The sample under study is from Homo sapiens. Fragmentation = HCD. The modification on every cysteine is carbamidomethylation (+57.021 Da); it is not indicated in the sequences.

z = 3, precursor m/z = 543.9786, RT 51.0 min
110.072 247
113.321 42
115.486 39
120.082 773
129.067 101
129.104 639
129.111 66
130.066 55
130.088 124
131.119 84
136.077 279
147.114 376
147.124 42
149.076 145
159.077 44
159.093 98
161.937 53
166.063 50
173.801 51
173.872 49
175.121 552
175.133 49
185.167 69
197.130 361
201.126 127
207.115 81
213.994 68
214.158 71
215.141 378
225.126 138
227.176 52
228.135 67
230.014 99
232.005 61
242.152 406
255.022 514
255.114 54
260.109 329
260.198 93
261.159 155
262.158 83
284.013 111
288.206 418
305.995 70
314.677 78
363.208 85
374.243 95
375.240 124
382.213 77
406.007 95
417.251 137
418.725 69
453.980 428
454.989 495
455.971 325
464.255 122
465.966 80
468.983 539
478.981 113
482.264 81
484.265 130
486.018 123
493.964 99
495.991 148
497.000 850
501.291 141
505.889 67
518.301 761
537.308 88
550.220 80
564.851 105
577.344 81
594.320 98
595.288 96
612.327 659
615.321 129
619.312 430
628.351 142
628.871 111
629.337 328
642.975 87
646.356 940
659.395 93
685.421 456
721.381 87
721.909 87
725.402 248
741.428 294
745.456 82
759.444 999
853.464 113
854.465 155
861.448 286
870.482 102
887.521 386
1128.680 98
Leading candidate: LLKM[+15.9949]QLQLQTELR, 90%
Modifications: oxidation on M4
Calculated mass: 1628.9284 Da
Error: -8.8 ppm
Intensity explained: 24%
Source protein: Coiled-coil domain-containing protein 136 (CCDC136, Q96JN2)
Protein positions: 388-400
Precursor neutral mass: 1628.914 Da
Labelled peaks: y6 (759.444), y5 (646.356), y4 (518.301), y1 (175.121), y2 (288.206), y5-NH3 (629.337), y6-H2O (741.428), y5-H2O (628.351), y3 (417.251), y7-NH3 (870.482), y5-H2O++ (314.677), b2 (227.176)